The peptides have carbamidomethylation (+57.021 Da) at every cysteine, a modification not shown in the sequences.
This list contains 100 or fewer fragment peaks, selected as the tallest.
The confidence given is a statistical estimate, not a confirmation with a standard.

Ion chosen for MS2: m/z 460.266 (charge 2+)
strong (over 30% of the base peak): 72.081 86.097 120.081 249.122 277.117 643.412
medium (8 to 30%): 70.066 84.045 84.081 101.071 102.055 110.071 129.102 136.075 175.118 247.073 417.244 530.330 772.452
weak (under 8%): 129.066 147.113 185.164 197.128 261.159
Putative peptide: FELLIER
Estimated probability: 0.99
Next best: none close
Mods: none
Monoisotopic mass: 918.5175 Da
Share of listed intensity explained: 73%
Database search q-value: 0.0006
Species: Pseudomonas putida
Order taken from the database: I5-E6
Annotated peaks: y1 175.12, y3 417.24, y4 530.33, y5 643.41, y6 772.45, b2 277.12, a2 249.12, imm(E-H2O) 84.05, imm(L/I) 86.10, imm(E) 102.06, imm(F) 120.08

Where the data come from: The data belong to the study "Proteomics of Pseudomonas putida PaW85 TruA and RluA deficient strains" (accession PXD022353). Sample species: Pseudomonas putida KT2440. Sample details: strain: PaW85 (KT2440 isogenic); material: whole cells; genotype: rluA deletion; medium: M9 glucose + casamino acids; time: mid-log phase. The proteins had been digested by trypsin. MS used: LTQ Orbitrap XL.